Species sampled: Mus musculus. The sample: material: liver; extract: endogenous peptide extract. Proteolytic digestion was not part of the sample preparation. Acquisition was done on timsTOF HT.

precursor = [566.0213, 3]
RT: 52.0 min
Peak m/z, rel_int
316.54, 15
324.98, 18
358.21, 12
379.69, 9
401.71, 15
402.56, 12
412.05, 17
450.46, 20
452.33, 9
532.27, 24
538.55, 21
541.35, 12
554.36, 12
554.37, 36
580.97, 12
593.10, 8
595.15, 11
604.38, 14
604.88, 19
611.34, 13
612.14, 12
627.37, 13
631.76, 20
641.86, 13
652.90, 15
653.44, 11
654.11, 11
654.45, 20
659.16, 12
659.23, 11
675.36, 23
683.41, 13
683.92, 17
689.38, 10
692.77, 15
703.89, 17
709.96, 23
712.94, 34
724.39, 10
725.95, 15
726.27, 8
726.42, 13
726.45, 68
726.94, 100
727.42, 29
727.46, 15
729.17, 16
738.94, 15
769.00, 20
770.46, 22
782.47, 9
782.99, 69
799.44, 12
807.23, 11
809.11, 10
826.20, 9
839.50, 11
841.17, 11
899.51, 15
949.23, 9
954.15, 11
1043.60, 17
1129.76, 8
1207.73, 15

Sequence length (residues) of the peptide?
It contains 15 residues.

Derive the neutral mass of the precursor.
Evaluating 3 × (m/z − 1.00728) gives 1695.042 Da.

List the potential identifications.
1) KNIVVVEGVRIPFLL, probability 99%

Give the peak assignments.
m/z 358.21: int(IPF)
m/z 554.36: b5
m/z 604.38: b11^2
m/z 604.88: b11^2 13C
m/z 652.90: b12^2
m/z 653.44: b6
m/z 726.45: b13^2
m/z 726.94: b13^2 13C
m/z 727.46: y13^2
m/z 782.47: b7
m/z 782.99: b14^2
m/z 839.50: b8
m/z 1207.73: b11

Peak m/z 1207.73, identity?
The signal at m/z 1207.73 corresponds to b11, namely the first 11 residues (KNIVVVEGVRI), charge 1+.

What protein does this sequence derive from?
Trifunctional enzyme subunit beta, mitochondrial (Hadhb, Q99JY0), residues 53 to 67.

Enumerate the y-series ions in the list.
y13.